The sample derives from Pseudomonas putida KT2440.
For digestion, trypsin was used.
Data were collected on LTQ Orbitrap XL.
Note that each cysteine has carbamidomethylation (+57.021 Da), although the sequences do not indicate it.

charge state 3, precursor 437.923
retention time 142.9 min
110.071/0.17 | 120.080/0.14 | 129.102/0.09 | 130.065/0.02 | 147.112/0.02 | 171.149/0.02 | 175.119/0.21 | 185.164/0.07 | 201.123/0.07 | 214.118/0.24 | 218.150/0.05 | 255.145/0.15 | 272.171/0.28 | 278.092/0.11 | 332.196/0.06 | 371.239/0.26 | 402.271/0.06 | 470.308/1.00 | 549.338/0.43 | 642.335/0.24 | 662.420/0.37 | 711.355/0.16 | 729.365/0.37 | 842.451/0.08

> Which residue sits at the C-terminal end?
Arginine, written R.

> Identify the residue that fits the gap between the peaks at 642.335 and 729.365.
That is a gap of 87.030, so it matches serine (S) (residue mass 87.032).

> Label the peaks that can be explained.
175.119 y1, 272.171 y2, 371.239 y3, 470.308 y4, 642.335 b5, 729.365 b6, 842.451 b7, 255.145 y2-NH3, 711.355 b6-H2O, 201.123 internal SI

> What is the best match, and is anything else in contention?
LRAWDSIVVPR
Estimated probability: 0.99